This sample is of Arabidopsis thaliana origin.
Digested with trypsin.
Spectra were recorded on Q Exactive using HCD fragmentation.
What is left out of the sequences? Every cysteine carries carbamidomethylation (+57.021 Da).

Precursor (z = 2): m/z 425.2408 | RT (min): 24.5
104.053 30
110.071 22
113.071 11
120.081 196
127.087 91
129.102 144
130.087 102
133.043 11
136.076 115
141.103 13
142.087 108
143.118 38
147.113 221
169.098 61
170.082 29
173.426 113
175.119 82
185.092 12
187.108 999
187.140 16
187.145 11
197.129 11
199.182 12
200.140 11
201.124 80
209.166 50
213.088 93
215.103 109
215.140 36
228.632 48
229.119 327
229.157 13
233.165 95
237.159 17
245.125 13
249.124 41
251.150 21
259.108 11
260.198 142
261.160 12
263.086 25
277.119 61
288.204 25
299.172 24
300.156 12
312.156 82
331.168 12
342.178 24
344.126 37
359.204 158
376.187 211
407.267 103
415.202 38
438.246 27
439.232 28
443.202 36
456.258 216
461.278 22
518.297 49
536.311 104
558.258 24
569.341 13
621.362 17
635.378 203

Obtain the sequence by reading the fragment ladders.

The precursor has m/z 425.2408 and charge 2+, which gives a neutral mass of 848.467 Da.

y series, read from the C-terminus, starting from water plus a proton (19.018):
y1 147.113: +128.095 = K
y2 260.198: +113.085 = L/I
y3 407.267: +147.069 = F
y4 536.311: +129.044 = E
y5 635.378: +99.067 = V
Delta mass, final y ion to intact peptide (MH+): 214.10 = a gap, perhaps D + V

So far the sequence reads (214.10 Da)VEFLK, with masses in place of the unread parts. L is written for L/I.

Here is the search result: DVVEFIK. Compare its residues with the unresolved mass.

214.10: DV, 214.095 by calculation
The whole peptide comes to 848.464 Da, against 848.467 measured.

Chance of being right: 95%
Interpreted peaks:
187.11 a2
229.12 int(VE)
147.11 y1
376.19 int(VEF)
635.38 y5
120.08 imm F
129.10 y1-H2O
260.20 y2
215.10 b2
536.31 y4
407.27 y3
130.09 y1-NH3
233.17 int(FI-CO)
201.12 int(VE-CO)
277.12 int(EF)
518.30 y4-H2O
249.12 int(EF-CO)
261.16 int(FI)
259.11 int(EF-H2O)